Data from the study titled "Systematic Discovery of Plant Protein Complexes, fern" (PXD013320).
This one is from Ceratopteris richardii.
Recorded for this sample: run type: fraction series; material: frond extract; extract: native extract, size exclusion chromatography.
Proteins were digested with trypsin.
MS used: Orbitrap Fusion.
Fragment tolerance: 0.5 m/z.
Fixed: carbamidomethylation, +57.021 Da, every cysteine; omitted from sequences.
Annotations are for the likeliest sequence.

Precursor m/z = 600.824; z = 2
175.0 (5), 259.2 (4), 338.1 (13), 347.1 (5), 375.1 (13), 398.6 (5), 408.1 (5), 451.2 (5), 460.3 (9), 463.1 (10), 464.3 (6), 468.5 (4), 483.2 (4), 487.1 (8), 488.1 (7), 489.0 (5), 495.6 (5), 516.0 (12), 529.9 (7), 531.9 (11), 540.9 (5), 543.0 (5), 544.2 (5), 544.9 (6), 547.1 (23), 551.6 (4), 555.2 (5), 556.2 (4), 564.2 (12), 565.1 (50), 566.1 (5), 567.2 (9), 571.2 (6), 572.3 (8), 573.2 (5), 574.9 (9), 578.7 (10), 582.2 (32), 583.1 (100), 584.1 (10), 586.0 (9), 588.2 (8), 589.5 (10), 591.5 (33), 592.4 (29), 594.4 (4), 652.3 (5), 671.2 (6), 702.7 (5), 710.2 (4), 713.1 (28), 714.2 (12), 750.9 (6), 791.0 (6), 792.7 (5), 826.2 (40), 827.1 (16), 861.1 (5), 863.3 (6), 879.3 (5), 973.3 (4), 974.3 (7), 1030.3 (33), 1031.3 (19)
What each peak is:
y1 +R	175.0
y2 +Y	338.1
y3 +L	451.2
y5 +DF	713.1
y6 +L	826.2
y7 +F	973.3
y7^2+	487.1
y8 +G	1030.3
y8^2+	516.0
y9^2+ +I	572.3
b4	375.1
b8	863.3
a4	347.1
prec-H2O^2+	591.5
y5 isotope	714.2
y6 isotope	827.1
y8 isotope	1031.3
Sequence: GIGFLDFLYR
P(correct): 99%
Could also be: none close
Mods: none; Molecular formula: C59H85N13O14; Monoisotopic mass: 1199.6339 Da; Cleavages seen: 8 of 9; From protein: Rieske domain-containing protein (KP509_16G079700, A0A8T2T092); Protein positions: 276-285; Protein's organism: Ceratopteris richardii; Residues the ladder does not order: D6-F7